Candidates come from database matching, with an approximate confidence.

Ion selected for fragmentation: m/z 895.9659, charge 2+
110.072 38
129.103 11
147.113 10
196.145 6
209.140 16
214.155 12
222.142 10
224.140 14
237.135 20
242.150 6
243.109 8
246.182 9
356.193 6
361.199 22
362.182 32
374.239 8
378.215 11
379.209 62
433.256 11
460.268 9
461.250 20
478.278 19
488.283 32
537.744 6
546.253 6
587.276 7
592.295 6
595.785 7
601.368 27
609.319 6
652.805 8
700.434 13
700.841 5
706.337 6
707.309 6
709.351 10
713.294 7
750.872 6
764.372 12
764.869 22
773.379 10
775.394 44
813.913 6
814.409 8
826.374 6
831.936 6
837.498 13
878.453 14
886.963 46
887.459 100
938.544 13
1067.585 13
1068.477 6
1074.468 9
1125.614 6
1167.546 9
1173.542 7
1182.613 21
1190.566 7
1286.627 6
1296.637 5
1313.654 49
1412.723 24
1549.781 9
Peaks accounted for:
y1 +K	147.11
y2 +V	246.18
y3 +Q	374.24
y4 +N	488.28
y5 +I	601.37
y6 +V	700.43
y7 +H	837.50
y8 +T	938.54
y9 +E	1067.59
y10 +D	1182.61
y11 +M	1313.65
y12 +V	1412.72
y13 +H	1549.78
y13 2+	775.39
y14 2+ +L	831.94
b2 +QL	242.15
b3 +H	379.21
b4 +V	478.28
b5 +M	609.32
b9 2+	546.25
b10 +V	1190.57
b10 2+	595.79
b12 2+ +IN	709.35
b13 2+ +Q	773.38
y1-H2O	129.10
y11-NH3	1296.64
b2-H2O	224.14
b3-H2O	361.20
b3-NH3	362.18
b4-H2O	460.27
b4-NH3	461.25
b5-NH3	592.30
b6-H2O	706.34
b9-NH3	1074.47
b9-NH3 2+	537.74
b10-NH3	1173.54
b10-NH3 2+	587.28
b11-NH3	1286.63
b12-NH3 2+	700.84
b13-H2O 2+	764.37
b13-NH3 2+	764.87
b14-H2O 2+	813.91
a2	214.16
precursor-H2O 2+	886.96
precursor-NH3 2+	887.46
internal HV-CO	209.14
internal HV	237.14
internal NQ	243.11
internal INQ	356.19
immonium H	110.07
b14-H2O 2+ iso1	814.41
Proposed peptide: QLHVMDETHVINQVK
Reliability: near certain
Molecular formula: C77H127N23O24S; Calculated monoisotopic mass: 1789.9145 Da; Matched intensity: 89%; Bonds covered: 14 of 14; Protein match: Actin-related protein 6 (ACTR6, Q9GZN1); Organism: Homo sapiens; Observed mass: 1789.917 Da

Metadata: Sample source (organism): Homo sapiens. Sample details: material: bladder tissue; method: LC-MS/MS, Q Exactive HF. Protease used: trypsin. MS2 fragmentation method: HCD.